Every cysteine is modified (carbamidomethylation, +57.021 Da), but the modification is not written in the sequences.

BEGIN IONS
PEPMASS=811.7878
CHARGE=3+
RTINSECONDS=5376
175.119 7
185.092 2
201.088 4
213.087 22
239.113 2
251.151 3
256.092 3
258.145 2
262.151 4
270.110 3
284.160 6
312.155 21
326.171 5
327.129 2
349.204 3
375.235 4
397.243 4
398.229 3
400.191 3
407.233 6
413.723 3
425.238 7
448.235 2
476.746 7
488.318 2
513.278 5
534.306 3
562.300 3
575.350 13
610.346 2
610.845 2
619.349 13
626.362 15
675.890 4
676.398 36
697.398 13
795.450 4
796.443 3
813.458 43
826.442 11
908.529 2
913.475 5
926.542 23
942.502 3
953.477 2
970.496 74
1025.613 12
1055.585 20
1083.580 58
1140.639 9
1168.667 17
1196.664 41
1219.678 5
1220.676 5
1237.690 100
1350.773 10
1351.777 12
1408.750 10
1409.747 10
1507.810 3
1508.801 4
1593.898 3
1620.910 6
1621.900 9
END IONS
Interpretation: RGGELLAESGILPDVLHTSLLSR (0.50) or RGGELLAESGLLPDVLHTSLLSR (0.50)
Measured neutral mass: 2432.342 Da
Matched peaks (top candidate): 175.119 [y1]; 262.151 [y2]; 375.235 [y3]; 488.318 [y4]; 575.350 [y5]; 676.398 [y6]; 813.458 [y7]; 407.233 [y7^2]; 926.542 [y8]; 1025.613 [y9]; 1140.639 [y10]; 1237.690 [y11]; 619.349 [y11^2]; 1350.773 [y12]; 675.890 [y12^2]; 400.191 [b4]; 513.278 [b5]; 626.362 [b6]; 697.398 [b7]; 349.204 [b7^2]; 826.442 [b8]; 413.723 [b8^2]; 913.475 [b9]; 970.496 [b10]; 1083.580 [b11]; 1196.664 [b12]; 1408.750 [b14]; 1507.810 [b15]; 1620.910 [b16]; 795.450 [y7-H2O]; 398.229 [y7-H2O^2]; 908.529 [y8-H2O]; 1219.678 [y11-H2O]; 610.346 [y11-H2O^2]; 448.235 [b9-H2O^2]; 953.477 [b10-NH3]; 476.746 [b10-H2O^2]; 942.502 [a10]; 1055.585 [a11]; 1168.667 [a12]; 185.092 [int(PD-CO)]; 201.088 [int(AE)]; 213.087 [int(PD)]; 239.113 [int(HT)]; 251.151 [int(LH)]; 258.145 [int(SGI)]; 312.155 [int(PDV)]; 326.171 [int(LPD)]; 425.238 [int(LPDV)]; 562.300 [int(PDVLH)]; 610.845 [y11-H2O^2 M+1]; 1220.676 [y11-H2O M+1]; 1351.777 [y12 M+1]; 1409.747 [b14 M+1]; 1508.801 [b15 M+1]; 1621.900 [b16 M+1]

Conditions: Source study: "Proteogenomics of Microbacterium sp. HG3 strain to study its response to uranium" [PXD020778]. Species of origin: Microbacterium sp. The sample: strain: HG3. Proteins were subjected to digestion with trypsin. Instrument: Q Exactive HF.